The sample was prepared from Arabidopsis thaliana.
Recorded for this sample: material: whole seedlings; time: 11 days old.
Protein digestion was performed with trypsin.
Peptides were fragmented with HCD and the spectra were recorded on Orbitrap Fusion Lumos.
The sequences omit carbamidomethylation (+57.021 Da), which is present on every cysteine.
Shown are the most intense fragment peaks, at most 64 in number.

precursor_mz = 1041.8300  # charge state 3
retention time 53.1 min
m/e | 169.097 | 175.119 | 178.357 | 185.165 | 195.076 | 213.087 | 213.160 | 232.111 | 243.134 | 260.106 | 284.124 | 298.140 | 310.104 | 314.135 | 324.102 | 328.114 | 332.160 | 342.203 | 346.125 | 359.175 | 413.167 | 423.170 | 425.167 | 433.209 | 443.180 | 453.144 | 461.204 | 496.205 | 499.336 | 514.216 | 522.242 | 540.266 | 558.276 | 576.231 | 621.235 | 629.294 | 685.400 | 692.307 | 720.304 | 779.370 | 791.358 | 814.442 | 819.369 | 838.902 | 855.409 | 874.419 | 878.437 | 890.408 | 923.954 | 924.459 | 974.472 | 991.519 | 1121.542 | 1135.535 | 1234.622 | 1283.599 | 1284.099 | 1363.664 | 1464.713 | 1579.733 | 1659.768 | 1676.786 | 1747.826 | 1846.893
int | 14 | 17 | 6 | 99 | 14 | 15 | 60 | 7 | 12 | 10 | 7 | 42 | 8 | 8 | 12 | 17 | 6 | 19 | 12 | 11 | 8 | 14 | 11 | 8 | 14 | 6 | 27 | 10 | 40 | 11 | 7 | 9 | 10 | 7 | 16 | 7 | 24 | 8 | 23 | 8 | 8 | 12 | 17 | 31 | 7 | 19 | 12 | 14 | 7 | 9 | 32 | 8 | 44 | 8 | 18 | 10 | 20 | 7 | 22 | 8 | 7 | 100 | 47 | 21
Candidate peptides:
* VIETDPAEYCVVAPDTEIFCEGEPVKR	almost certain
PTMs: only the fixed ones
Elemental formula: C136H211N33O47S2
Theoretical neutral mass: 3122.4577 Da
Intensity explained: 85%
Bonds covered: 17 of 26
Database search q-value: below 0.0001
Residues whose order the peaks leave open: V1-I2, T4-D5, P6-E8, Y9-V11, G22-E23, P24-K26
Marked peaks: y1 (175.119); y4 (499.336); y6 (685.400); y7 (814.442); y8 (974.472); y9 (1121.542); y10 (1234.622); y11 (1363.664); y12 (1464.713); y13 (1579.733); y14 (1676.786); y14 2+ (838.902); y15 (1747.826); y15 2+ (874.419); y16 (1846.893); y16 2+ (923.954); y22 2+ (1283.599); b2 (213.160); b3 (342.203); b5 (558.276); b8 (855.409); b15 (1659.768); b5-H2O (540.266); a2 (185.165); PA internal (169.097); DP internal (213.087); CV-CO internal (232.111); IE internal (243.134); CV internal (260.106); DPA internal (284.124); PAE internal (298.140); TDP internal (314.135); YC internal (324.102); ETD-H2O internal (328.114); ETD internal (346.125); CVV internal (359.175); DPAE internal (413.167); YCV internal (423.170); ETDP internal (443.180); EYC internal (453.144); PAEY internal (461.204); YCVV internal (522.242); PAEYC internal (621.235); PAEYCV internal (720.304); y16 2+ isotope (924.459); y22 2+ isotope (1284.099)